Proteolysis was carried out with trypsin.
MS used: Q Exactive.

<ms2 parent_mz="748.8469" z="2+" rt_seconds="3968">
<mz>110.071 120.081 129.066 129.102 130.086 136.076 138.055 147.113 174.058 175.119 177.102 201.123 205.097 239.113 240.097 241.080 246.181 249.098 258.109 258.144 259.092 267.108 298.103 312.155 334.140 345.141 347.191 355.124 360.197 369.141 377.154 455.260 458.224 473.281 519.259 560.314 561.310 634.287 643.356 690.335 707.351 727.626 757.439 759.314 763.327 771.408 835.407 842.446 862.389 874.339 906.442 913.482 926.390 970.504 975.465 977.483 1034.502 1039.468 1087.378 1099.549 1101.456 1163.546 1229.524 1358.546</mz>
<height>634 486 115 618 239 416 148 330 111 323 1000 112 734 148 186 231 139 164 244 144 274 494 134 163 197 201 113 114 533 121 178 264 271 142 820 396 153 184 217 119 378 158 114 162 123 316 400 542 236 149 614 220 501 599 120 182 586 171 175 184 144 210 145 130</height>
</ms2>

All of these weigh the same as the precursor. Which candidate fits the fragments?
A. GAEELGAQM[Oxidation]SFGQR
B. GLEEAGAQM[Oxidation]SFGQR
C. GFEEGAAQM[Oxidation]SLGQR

Option: C; peptide: GFEEGAAQM[Oxidation]SLGQR. b and y ions with a match: 4 for A, 2 for B and 12 for C.

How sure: 0.99
Interpreted peaks: 120.08 (imm. F); 175.12 (y1); 177.10 (a2); 205.10 (b2); 240.10 (internal EGA-H2O); 258.11 (internal EGA); 258.14 (internal SLG); 334.14 (b3); 360.20 (y3); 473.28 (y4); 560.31 (y5); 707.35 (y6); 771.41 (y7-CH4SO); 835.41 (y7); 842.45 (y8-CH4SO); 906.44 (y8); 913.48 (y9-CH4SO); 970.50 (y10-CH4SO); 977.48 (y9); 1034.50 (y10); 1099.55 (y11-CH4SO); 1163.55 (y11)
Apparently also in the isolation window: LSEQIYEDPM[Oxidation]QK (2+), giving 147.11 (y1); 201.12 (b2); 458.22 (b4); 519.26 (y4); 634.29 (y5); 763.33 (y6); 926.39 (y7); 1039.47 (y8)